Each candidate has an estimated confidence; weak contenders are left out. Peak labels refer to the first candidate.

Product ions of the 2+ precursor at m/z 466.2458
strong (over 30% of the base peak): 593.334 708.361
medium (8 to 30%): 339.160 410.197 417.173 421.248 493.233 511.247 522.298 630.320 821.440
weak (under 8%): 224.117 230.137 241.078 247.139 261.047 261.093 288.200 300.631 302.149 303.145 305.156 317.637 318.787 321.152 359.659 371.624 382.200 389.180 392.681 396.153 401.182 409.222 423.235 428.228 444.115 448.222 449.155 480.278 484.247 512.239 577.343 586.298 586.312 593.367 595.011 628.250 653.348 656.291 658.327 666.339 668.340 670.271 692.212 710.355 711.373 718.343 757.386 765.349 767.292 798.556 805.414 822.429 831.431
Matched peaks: no ion series assigned
Rank 1: unknown
Measured neutral mass: 930.477 Da

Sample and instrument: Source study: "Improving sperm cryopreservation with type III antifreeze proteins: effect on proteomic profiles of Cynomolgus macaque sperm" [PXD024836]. Cleavage enzyme: trypsin. The peptides were measured on timsTOF Pro.